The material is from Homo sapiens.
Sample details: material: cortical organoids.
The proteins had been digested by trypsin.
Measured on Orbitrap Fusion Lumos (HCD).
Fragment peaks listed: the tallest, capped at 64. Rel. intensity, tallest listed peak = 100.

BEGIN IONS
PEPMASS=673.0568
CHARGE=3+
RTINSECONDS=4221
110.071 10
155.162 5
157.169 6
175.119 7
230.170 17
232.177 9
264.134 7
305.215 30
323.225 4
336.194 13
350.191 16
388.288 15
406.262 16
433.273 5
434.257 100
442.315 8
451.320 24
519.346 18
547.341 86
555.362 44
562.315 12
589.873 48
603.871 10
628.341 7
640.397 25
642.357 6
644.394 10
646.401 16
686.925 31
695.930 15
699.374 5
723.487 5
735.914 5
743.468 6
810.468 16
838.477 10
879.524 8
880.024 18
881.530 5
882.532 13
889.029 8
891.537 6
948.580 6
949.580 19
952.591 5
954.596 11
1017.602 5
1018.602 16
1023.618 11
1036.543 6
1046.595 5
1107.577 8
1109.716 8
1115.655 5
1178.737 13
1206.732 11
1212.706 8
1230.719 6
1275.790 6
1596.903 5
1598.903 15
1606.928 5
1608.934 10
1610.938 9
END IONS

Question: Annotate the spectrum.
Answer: 451.320: y1 +K[+304.2071] | 442.315: y2 2+ +K[+304.2071] | 1109.716: y4 +PE | 555.362: y4 2+ | 735.914: y7 2+ +PPS[+79.9663] | 434.257: b1 +[+304.2071]-E | 547.341: b2 +L | 644.394: b3 +P | 1178.737: y5-H3PO4 | 589.873: y5-H3PO4 2+ | 1275.790: y6-H3PO4 | 686.925: y7-H3PO4 2+ | 743.468: y8-H3PO4 2+ | 810.468: b5-H3PO4 | 406.262: a1 | 519.346: a2 | 640.397: p-H3PO4 3+ | 305.215: cleaved tag

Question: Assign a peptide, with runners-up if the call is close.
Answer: {"[+304.2071]-ELPPS[+79.9663]PEK[+304.2071]K[+304.2071]": "confident"}

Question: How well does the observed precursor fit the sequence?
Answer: +0.4 ppm, based on a calculated m/z of 673.0566.

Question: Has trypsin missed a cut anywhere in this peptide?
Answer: 1, after K8.

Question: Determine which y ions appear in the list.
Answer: y1, y2, y4 and y7.